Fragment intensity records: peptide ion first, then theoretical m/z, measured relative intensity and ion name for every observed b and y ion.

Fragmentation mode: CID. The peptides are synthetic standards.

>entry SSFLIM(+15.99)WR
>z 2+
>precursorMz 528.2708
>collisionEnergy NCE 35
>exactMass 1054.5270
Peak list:
621.318, 100% y4; 508.234, 68% y3;
734.402, 52% y5; 435.224, 41% b4;
881.423, 26% b7; 881.470, 26% y6;
548.308, 24% b5; 695.343, 15% b6;
484.755, 4% y7++; 367.705, 1% y5++;
441.239, 1% y6++; 968.502, 1% y7
END

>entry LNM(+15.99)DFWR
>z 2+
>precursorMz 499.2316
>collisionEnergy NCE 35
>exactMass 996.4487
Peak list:
770.329, 100% y5; 490.197, 55% b4;
442.690, 52% y6++; 623.294, 41% y4;
361.198, 37% y2; 508.267, 29% y3;
228.134, 24% b2; 385.668, 22% y5++;
884.372, 20% y6; 175.119, 12% y1;
823.344, 11% b6; 637.265, 9% b5;
375.170, 8% b3; 312.150, 1% y4++
END

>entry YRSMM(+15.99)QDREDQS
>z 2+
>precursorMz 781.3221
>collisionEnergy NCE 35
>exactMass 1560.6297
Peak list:
749.306, 100% y6; 664.772, 27% b10++;
634.279, 7% y5; 928.365, 6% b7;
728.801, 3% b11++; 1242.473, 1% y10;
607.258, 1% b9++; 542.737, 1% b8++;
320.172, 1% b2; 685.280, 1% b5;
813.338, 1% b6; 1024.400, 1% y8;
877.365, 1% y7; 538.244, 1% b4;
1155.441, 1% y9; 407.173, 1% b6++;
407.204, 1% b3; 234.108, 1% y2;
478.178, 1% y4; 1084.466, 1% b8;
375.157, 1% y6++; 464.686, 1% b7++
END

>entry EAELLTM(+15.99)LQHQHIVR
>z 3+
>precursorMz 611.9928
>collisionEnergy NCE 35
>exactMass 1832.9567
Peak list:
639.840, 100% y10++; 696.382, 64% y11++;
752.924, 22% y12++; 817.446, 17% y13++;
589.317, 15% y9++; 395.228, 6% y6++;
515.799, 4% y8++; 789.448, 2% y6;
524.330, 2% y4; 330.130, 2% b3;
556.298, 2% b5; 387.271, 2% y3;
459.257, 2% y7++; 852.964, 1% y14++;
443.214, 1% b4; 591.795, 1% b10++;
652.389, 1% y5; 274.187, 1% y2;
917.465, 1% b8; 917.506, 1% y7;
201.087, 1% b2; 830.430, 1% b14++;
724.354, 1% b12++; 655.824, 1% b11++;
657.345, 1% b6; 326.698, 1% y5++;
175.119, 1% y1; 804.381, 1% b7;
1030.590, 1% y8; 780.896, 1% b13++;
1045.523, 1% b9; 262.669, 1% y4++;
1182.582, 1% b10; 1310.641, 1% b11;
1278.674, 1% y10; 1177.626, 1% y9
END

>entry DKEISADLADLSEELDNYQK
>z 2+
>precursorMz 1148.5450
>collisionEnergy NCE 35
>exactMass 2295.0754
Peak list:
1091.031, 100% y19++; 1238.590, 100% y10;
1125.506, 87% y9; 1353.617, 81% y11;
1058.500, 78% b10; 1424.654, 77% y12;
1537.738, 71% y13; 552.278, 45% y4;
759.352, 40% b7; 1810.834, 39% y16;
1744.812, 36% b16; 1038.474, 36% y8;
943.473, 35% b9; 1652.765, 34% y14;
909.431, 29% y7; 872.436, 28% b8;
780.389, 25% y6; 1171.584, 23% b11;
667.305, 21% y5; 1723.802, 19% y15;
486.256, 17% b4; 1629.785, 17% b15;
1258.616, 15% b12; 644.325, 14% b6;
1387.659, 14% b13; 1516.701, 14% b14;
1923.918, 9% y17; 1075.492, 7% b19++;
1858.855, 7% b17; 438.235, 7% y3;
573.288, 7% b5; 373.172, 5% b3;
1011.463, 5% b18++; 962.463, 4% y17++;
815.396, 3% b15++; 905.921, 2% y16++;
769.373, 2% y13++; 862.405, 2% y15++;
694.333, 1% b13++; 677.312, 1% y11++;
586.296, 1% b11++; 619.799, 1% y10++
END

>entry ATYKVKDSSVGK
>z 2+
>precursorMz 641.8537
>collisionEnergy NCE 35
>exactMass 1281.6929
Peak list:
477.267, 100% y5; 819.457, 89% y8;
555.811, 78% y10++; 720.389, 72% y7;
563.319, 51% b5; 592.294, 47% y6;
806.441, 44% b7; 474.280, 29% y9++;
1079.573, 27% b10; 947.552, 19% y9;
606.335, 17% y11++; 464.250, 13% b4;
691.414, 12% b6; 204.134, 12% y2;
1136.595, 11% b11; 568.801, 10% b11++;
303.203, 8% y3; 390.235, 7% y4;
1110.615, 6% y10; 980.505, 6% b9;
893.473, 6% b8; 336.155, 3% b3;
540.290, 2% b10++; 447.240, 2% b8++;
410.232, 1% y8++; 346.211, 1% b6++
END

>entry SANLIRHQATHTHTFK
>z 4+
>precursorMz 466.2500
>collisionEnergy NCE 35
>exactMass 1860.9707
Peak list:
568.641, 100% y14+++; 530.627, 15% y13+++;
592.320, 14% y15+++; 460.757, 9% b8++;
615.329, 8% b11++; 444.237, 7% b12+++;
572.629, 6% b15+++; 604.302, 5% y10++;
317.171, 4% y5++; 159.076, 4% b2;
396.727, 4% b7++; 386.203, 4% b4;
535.773, 4% y9++; 738.895, 3% y12++;
532.288, 3% y4; 273.119, 3% b3;
410.555, 2% b11+++; 436.225, 2% y7++;
770.394, 2% y6; 496.275, 2% b9++;
655.389, 2% b6; 395.229, 2% y3;
633.336, 2% y5; 665.852, 2% b12++;
266.648, 2% y4++; 331.186, 2% b9+++;
489.924, 1% b13+++; 147.113, 1% y1;
499.287, 1% b5; 328.198, 1% b6++;
294.181, 1% y2; 682.353, 1% y11++;
792.448, 1% b7; 795.437, 1% y13++;
871.442, 1% y7; 471.743, 1% y8++;
734.382, 1% b13++; 357.517, 1% y9+++;
307.507, 1% b8+++; 198.118, 1% y3++;
291.152, 1% y7+++; 991.543, 1% b9;
942.479, 1% y8; 1070.538, 1% y9;
178.101, 1% y4+++
END

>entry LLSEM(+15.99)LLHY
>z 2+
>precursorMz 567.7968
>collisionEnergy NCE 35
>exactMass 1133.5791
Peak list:
908.418, 100% y7; 545.308, 64% y4;
477.260, 62% b8++; 454.713, 30% y7++;
227.175, 23% b2; 319.140, 19% y2;
182.081, 17% y1; 953.512, 11% b8;
432.224, 11% y3; 816.454, 10% b7;
692.344, 10% y5; 821.386, 10% y6;
314.207, 5% b3; 443.250, 5% b4;
703.370, 4% b6; 590.285, 4% b5;
1021.502, 2% y8; 411.197, 2% y6++;
273.158, 1% y4++
END

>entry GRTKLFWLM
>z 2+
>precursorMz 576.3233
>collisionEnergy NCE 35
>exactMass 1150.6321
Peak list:
501.798, 100% b8++; 703.425, 29% b6;
445.256, 26% b7++; 889.504, 23% b7;
556.357, 21% b5; 547.813, 17% y8++;
443.272, 10% b4; 263.142, 9% y2;
1002.588, 4% b8; 938.517, 3% y7;
449.222, 3% y3; 315.178, 2% b3;
596.290, 2% y4; 214.130, 2% b2;
419.238, 1% y6++; 352.216, 1% b6++;
709.374, 1% y5; 1094.618, 1% y8;
837.469, 1% y6
END

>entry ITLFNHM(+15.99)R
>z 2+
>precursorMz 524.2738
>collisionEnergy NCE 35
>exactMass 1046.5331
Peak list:
417.208, 100% y6++; 467.732, 79% y7++;
720.325, 53% y5; 573.256, 41% y4;
459.213, 35% y3; 833.409, 35% y6;
175.119, 21% y1; 322.154, 14% y2;
726.393, 13% b6; 215.139, 12% b2;
360.666, 10% y5++; 475.292, 9% b4;
328.223, 7% b3; 934.456, 5% y7;
873.429, 4% b7; 437.218, 4% b7++;
589.334, 4% b5; 287.132, 4% y4++
END

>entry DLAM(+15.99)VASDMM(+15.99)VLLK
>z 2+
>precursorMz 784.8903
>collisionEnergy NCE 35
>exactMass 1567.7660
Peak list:
1023.521, 100% y9; 952.484, 77% y8;
670.835, 33% y12++; 1122.590, 32% y10;
546.259, 32% b5; 617.296, 27% b6;
447.191, 23% b4; 865.452, 22% y7;
819.355, 21% b8; 635.316, 20% y11++;
1422.668, 18% b13; 1309.584, 18% b12;
750.425, 11% y6; 704.328, 11% b7;
1196.500, 11% b11; 373.281, 10% y3;
619.385, 9% y5; 472.349, 9% y4;
1097.431, 8% b10; 260.197, 8% y2;
1269.625, 6% y11; 300.155, 6% b3;
950.396, 5% b9; 727.377, 4% y13++;
433.230, 3% y7++; 1340.662, 2% y12;
229.118, 1% b2; 512.264, 1% y9++
END

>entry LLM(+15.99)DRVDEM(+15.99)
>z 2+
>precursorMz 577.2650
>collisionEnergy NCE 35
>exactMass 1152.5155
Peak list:
927.355, 100% y7; 988.477, 62% b8;
859.434, 61% b7; 744.407, 49% b6;
780.319, 38% y6; 464.181, 31% y7++;
520.723, 28% y8++; 410.123, 21% y3;
227.175, 21% b2; 645.339, 19% b5;
295.096, 17% y2; 374.211, 13% b3;
509.191, 13% y4; 665.292, 11% y5;
166.053, 9% y1; 489.238, 8% b4;
494.742, 8% b8++; 430.221, 5% b7++;
1040.439, 4% y8; 323.173, 1% b5++
END

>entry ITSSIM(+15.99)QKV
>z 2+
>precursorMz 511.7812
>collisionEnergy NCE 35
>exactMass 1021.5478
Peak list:
808.423, 100% y7; 453.242, 41% b8++;
215.139, 34% b2; 455.239, 17% y8++;
404.715, 17% y7++; 521.275, 15% y4;
721.391, 15% y6; 909.471, 11% y8;
634.359, 8% y5; 777.381, 7% b7;
246.181, 5% y2; 905.476, 5% b8;
374.240, 4% y3; 649.323, 3% b6;
389.203, 3% b4; 302.171, 1% b3;
317.683, 1% y5++; 361.199, 1% y6++;
261.141, 1% y4++
END

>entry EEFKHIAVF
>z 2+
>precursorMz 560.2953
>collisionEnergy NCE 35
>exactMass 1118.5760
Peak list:
477.756, 100% b8++; 855.436, 47% b7;
265.155, 37% y2; 954.504, 28% b8;
784.399, 21% b6; 431.253, 17% y7++;
166.086, 16% y1; 428.222, 16% b7++;
861.498, 14% y7; 495.774, 10% y8++;
714.430, 8% y6; 586.335, 7% y5;
259.092, 7% b2; 336.161, 6% b5++;
336.192, 6% y3; 449.276, 5% y4;
671.315, 3% b5; 392.703, 3% b6++;
534.256, 3% b4; 406.161, 2% b3;
990.541, 1% y8
END